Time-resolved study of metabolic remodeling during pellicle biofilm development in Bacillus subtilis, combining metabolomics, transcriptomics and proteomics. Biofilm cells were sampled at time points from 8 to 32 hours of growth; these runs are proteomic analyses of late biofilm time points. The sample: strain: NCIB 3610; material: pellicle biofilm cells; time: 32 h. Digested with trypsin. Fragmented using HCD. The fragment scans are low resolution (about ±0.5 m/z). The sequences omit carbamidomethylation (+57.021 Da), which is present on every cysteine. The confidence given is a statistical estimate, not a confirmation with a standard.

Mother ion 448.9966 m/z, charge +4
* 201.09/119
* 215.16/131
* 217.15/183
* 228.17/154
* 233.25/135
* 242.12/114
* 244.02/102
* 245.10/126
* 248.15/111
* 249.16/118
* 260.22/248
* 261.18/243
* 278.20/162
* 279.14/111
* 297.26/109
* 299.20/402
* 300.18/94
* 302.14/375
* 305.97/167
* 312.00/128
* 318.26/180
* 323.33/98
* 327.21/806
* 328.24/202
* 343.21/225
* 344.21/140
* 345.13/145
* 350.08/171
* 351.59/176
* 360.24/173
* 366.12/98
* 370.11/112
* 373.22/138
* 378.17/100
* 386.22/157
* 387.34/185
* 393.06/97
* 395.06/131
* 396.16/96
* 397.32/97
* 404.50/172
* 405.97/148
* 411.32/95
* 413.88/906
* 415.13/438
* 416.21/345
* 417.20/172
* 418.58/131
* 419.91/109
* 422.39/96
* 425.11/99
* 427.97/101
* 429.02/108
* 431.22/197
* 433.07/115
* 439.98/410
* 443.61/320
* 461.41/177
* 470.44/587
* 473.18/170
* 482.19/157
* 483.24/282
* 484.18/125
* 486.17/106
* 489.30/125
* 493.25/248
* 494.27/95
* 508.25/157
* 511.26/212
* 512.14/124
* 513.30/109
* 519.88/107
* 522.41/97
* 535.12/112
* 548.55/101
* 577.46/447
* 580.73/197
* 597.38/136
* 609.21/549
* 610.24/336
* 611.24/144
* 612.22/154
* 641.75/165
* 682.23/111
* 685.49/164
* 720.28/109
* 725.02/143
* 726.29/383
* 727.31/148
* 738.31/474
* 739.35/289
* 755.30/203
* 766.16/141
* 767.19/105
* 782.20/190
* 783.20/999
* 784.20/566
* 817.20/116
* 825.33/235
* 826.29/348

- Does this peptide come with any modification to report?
  Negative.

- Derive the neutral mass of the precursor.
  First m/z − 1.00728, then × 4: 1791.957 Da.

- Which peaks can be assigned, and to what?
  783.20 y14²⁺
413.88 y7²⁺
327.21 b3
470.44 y8²⁺
577.46 y10²⁺
299.20 a3
826.29 y7
511.26 b5
755.30 b7
360.24 y3
473.18 y4
641.75 y11²⁺
685.49 y12²⁺
228.17 b2
519.88 y9²⁺

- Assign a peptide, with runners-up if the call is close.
  RAVPSEDVLSEHLGRK
Est. probability: 99%

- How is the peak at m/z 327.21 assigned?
  The ion b3 accounts for m/z 327.21: the first 3 residues (RAV), charge 1+.

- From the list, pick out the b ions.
  b2, b3, b5 and b7.

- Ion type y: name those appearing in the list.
  y3, y4, y7, y8, y9, y10, y11, y12 and y14.

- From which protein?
  DNA polymerase I (polA, O34996), residues 439 to 454.